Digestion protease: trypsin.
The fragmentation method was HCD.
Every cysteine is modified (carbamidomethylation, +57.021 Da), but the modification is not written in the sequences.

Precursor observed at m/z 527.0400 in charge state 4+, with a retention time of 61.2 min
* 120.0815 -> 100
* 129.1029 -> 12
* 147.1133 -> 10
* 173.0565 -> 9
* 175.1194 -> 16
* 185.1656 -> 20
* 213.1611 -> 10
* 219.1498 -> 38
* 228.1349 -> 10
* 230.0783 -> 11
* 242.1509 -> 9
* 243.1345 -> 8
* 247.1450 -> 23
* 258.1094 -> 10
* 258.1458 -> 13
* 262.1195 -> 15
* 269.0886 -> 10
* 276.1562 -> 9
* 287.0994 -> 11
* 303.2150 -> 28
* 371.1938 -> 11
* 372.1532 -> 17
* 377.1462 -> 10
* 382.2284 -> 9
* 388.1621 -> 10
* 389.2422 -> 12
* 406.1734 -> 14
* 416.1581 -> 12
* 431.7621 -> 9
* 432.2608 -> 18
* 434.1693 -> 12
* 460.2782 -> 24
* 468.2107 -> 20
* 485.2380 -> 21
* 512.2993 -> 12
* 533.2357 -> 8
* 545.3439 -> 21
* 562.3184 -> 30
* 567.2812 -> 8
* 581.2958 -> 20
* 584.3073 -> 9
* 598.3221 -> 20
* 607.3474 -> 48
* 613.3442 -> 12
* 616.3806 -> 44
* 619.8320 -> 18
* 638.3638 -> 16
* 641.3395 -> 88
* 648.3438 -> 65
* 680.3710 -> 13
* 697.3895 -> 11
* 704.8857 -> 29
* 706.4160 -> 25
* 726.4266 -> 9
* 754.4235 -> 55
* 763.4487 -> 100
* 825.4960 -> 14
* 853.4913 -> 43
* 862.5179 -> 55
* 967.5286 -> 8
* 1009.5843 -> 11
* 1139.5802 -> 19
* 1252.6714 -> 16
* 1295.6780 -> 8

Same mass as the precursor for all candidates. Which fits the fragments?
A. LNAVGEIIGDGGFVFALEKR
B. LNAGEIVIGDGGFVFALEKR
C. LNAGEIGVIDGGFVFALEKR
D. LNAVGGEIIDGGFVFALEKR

LNAGEIVIGDGGFVFALEKR, option B. A count of matched b and y ions gives 18 for A, 20 for B, 16 for C and 14 for D.

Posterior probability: 90%
Assigned peaks: 175.1194 y1, 303.2150 y2, 432.2608 y3, 545.3439 y4, 616.3806 y5, 763.4487 y6, 382.2284 y6++, 862.5179 y7, 431.7621 y7++, 1009.5843 y8, 562.3184 y10++, 619.8320 y11++, 1295.6780 y12, 648.3438 y12++, 704.8857 y13++, 754.4235 y14++, 228.1349 b2, 485.2380 b5, 598.3221 b6, 697.3895 b7, 468.2107 b5-NH3, 581.2958 b6-NH3, 173.0565 internal GD, 185.1656 internal IV-CO, 213.1611 internal IV, 219.1498 internal FV-CO, 230.0783 internal GDG, 243.1345 internal EI, 247.1450 internal FV, 258.1094 internal AGE, 258.1458 internal EK, 262.1195 internal GGF, 287.0994 internal GDGG, 371.1938 internal AGEI, 372.1532 internal NAGE, 377.1462 internal DGGF, 120.0815 immonium F